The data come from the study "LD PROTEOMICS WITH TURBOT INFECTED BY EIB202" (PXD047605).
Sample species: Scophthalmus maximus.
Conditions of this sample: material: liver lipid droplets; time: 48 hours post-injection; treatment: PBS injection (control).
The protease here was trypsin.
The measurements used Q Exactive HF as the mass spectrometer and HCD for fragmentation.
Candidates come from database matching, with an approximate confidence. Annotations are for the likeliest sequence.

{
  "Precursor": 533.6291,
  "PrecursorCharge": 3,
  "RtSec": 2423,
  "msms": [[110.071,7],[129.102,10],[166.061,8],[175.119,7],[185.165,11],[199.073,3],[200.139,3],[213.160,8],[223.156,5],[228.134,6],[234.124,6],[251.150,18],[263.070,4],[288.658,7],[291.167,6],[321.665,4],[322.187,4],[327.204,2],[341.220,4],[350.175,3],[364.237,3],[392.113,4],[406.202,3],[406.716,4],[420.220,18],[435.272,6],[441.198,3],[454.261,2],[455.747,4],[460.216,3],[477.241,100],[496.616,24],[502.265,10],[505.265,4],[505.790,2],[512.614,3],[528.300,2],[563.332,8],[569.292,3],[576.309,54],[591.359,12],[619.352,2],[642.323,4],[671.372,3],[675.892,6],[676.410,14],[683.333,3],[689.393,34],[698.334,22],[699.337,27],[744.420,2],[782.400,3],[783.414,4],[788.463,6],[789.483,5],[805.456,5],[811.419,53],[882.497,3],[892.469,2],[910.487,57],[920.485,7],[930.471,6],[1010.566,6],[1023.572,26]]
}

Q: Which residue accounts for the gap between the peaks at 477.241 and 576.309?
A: They sit 99.068 apart, and that matches valine (V) (residue mass 99.068).

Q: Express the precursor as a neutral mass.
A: (m/z − 1.00728) × 3 = 1597.865 Da.

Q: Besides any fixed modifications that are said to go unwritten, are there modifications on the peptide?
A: Nope.

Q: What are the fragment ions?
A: 175.12 = y1 +R, 420.22 = y4 +GST, 477.24 = y5 +G, 576.31 = y6 +V, 288.66 = y6²⁺, 689.39 = y7 +L, 788.46 = y8 +V, 454.26 = b4, 569.29 = b5 +D, 698.33 = b6 +E, 811.42 = b7 +I, 910.49 = b8 +V, 455.75 = b8²⁺, 1023.57 = b9 +L, 460.22 = y5-NH3, 892.47 = b8-H2O, 882.50 = a8, 185.17 = IV-CO internal, 213.16 = IV internal, 327.20 = LVGG internal, 441.20 = PDID internal

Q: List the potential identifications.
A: KPDIDEIVLVGGSTR
Probability correct: 99%
Looks chimeric with: M[Oxidation]DELQLFR/2 at m/z 534.26, with 263.07 = b2, 322.19 = y2, 392.11 = b3, 435.27 = y3, 563.33 = y4, 676.41 = y5, 805.46 = y6, 920.49 = y7